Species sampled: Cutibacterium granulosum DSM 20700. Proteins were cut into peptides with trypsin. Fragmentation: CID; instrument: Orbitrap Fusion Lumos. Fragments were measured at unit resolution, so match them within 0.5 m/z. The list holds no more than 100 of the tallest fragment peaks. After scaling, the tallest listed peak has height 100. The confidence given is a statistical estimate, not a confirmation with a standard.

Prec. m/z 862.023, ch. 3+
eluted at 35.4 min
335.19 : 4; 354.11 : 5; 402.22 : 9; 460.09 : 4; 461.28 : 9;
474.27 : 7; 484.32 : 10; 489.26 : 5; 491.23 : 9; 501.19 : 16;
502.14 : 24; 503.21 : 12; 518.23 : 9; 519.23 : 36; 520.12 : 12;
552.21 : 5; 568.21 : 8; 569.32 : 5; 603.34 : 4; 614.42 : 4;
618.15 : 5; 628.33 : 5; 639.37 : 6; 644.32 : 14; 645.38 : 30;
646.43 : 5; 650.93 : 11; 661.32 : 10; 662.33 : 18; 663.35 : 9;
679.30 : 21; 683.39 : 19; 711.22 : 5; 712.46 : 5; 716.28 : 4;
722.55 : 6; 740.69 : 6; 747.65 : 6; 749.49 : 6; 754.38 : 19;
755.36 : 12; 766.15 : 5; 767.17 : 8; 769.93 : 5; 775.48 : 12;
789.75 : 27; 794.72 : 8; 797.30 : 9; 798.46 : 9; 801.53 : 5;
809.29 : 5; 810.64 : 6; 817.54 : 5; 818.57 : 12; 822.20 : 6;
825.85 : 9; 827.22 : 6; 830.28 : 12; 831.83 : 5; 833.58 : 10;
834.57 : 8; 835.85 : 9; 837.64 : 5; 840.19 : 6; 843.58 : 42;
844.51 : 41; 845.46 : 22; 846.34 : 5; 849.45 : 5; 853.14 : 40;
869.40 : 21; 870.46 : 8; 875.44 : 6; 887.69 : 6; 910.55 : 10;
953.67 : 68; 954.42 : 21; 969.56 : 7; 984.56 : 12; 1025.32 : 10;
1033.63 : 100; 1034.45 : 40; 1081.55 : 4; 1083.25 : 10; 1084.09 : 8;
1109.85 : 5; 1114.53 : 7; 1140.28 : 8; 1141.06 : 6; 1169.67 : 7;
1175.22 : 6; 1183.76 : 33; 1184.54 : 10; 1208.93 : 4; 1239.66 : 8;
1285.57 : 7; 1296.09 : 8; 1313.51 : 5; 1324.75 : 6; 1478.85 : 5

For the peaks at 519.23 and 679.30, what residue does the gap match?
Subtraction gives 160.07, which matches the residue mass of cysteine (C) with carbamidomethylation (160.03).

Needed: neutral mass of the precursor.
By the relation M = (m/z − 1.00728) × 3, M is 2583.047 Da.

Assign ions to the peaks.
683.39 -> y5; 754.38 -> y6 +A; 869.40 -> y7 +D; 1169.67 -> y10 +NSV; 775.48 -> y13++ +QHD; 953.67 -> y16++ +PVC[+57.0215]; 1033.63 -> y17++ +C[+57.0215]; 1083.25 -> y18++ +V; 1183.76 -> y20++ +SN; 789.75 -> y20+++; 519.23 -> b5; 679.30 -> b6 +C[+57.0215]; 875.44 -> b8 +PV; 518.23 -> b9++ +C[+57.0215]; 650.93 -> b11++ +QH; 402.22 -> b4-H2O; 501.19 -> b5-H2O; 502.14 -> b5-NH3; 661.32 -> b6-H2O; 662.33 -> b6-NH3; 491.23 -> a5; 520.12 -> b5 isotope; 663.35 -> b6-NH3 isotope; 755.36 -> y6 isotope; 870.46 -> y7 isotope

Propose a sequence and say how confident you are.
{"SMSNVC[+57.0215]PVC[+57.0215]QHDNSVDANFC[+57.0215]SR": 0.99}

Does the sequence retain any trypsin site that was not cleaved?
It has none.

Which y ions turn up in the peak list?
y5, y6, y7, y10, y13, y16, y17, y18 and y20.

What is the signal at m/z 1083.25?
The identity of the m/z 1083.25 peak is y18++: the last 18 residues (VCPVCQHDNSVDANFCSR), charge 2+.

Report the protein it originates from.
FHA domain-containing protein (H641_01256, U1F2U0), residues 7 to 28.